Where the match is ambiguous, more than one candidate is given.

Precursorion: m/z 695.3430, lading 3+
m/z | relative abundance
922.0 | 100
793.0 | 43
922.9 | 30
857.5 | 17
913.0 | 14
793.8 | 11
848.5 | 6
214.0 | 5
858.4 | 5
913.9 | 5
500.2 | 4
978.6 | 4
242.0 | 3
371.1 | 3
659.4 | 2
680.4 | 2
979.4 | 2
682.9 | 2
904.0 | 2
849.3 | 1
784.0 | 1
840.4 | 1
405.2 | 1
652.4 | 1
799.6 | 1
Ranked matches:
  (cam)-ALEEPAVDMLHTVTDMVR | 35%
Peak labels: 922.0 y16^2 | 793.0 y14^2 | 857.5 y15^2 | 913.0 y16-H2O^2 | 848.5 y15-H2O^2 | 214.0 a2 | 500.2 b4 | 978.6 y17^2 | 242.0 b2 | 371.1 b3 | 659.4 y11^2

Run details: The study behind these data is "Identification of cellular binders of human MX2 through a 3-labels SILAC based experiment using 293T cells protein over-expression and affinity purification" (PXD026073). The sample comes from Homo sapiens. The study searches for cellular proteins that bind the interferon-induced antiviral protein MX2 in human 293T cells. Tagged MX2, MX1, the MX2 R11-13A mutant, GFP or GFP fused to the MX2 amino-terminal domain, or empty vector were over-expressed in cells labelled by 3-plex SILAC, affinity purified, pooled and compared by binding protein ratios. Sample details: strain: 293T; material: cell lysate; extract: streptavidin affinity purification. Proteolytic enzyme: trypsin. Spectra were acquired on LTQ Orbitrap Velos. Fragment tolerance: 0.5 m/z.